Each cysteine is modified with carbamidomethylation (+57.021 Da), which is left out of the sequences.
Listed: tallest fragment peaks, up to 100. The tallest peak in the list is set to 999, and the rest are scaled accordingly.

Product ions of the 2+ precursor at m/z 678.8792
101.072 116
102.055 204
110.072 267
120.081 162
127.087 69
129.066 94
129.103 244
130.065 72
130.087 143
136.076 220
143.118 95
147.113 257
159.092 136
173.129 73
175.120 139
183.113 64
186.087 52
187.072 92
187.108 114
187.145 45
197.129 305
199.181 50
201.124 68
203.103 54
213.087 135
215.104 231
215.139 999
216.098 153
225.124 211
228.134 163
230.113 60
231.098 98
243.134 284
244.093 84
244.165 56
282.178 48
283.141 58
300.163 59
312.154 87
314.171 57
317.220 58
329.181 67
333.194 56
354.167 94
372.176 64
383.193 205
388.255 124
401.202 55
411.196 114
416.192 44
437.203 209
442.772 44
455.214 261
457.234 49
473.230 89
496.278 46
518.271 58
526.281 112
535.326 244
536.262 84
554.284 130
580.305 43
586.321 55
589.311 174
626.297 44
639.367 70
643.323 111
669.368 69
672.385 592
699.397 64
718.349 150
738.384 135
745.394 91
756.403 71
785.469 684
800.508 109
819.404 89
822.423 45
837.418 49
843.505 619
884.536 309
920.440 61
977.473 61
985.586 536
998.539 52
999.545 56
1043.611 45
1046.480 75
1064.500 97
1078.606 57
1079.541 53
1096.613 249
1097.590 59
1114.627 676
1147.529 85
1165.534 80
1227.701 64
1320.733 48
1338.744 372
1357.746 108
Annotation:
147.113,y_1 +K
317.220,y_3 +GL
388.255,y_4 +A
535.326,y_5 +F
672.385,y_6 +H
785.469,y_7 +I
884.536,y_8 +V
442.772,y_8++
985.586,y_9 +T
1114.627,y_10 +E
1227.701,y_11 +I
243.134,b_2 +EI
372.176,b_3 +E
473.230,b_4 +T
129.103,y_1-H2O
130.087,y_1-NH3
1096.613,y_10-H2O
1097.590,y_10-NH3
225.124,b_2-H2O
354.167,b_3-H2O
455.214,b_4-H2O
554.284,b_5-H2O
102.055,a_1
215.139,a_2
101.072,AG-CO internal
129.066,AG internal
173.129,TV-CO internal
183.113,TV-H2O internal
201.124,TV internal
203.103,ET-CO internal
213.087,ET-H2O internal
231.098,ET internal
110.072,H immonium
120.081,F immonium
Putative peptide: EIETVIHFAGLK
Confidence in the match: high
Modified residues: none
Chemical formula: C63H101N15O18
Calculated monoisotopic mass: 1355.7449 Da
Mass error: -0.8 ppm
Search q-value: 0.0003
Neutral mass: 1355.744 Da

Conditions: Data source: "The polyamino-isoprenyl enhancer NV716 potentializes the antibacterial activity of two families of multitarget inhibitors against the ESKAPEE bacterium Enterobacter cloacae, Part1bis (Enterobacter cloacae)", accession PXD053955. Sample from Enterobacter cloacae. Conditions of this sample: strain: ATCC 23355; material: cell lysate; extract: streptavidin enrichment of click-labelled proteins. Peptides were generated by digestion with trypsin. Spectra were acquired on Q Exactive Plus. Fragment m/z values are singly charged equivalents where a charge could be assigned, and as recorded otherwise.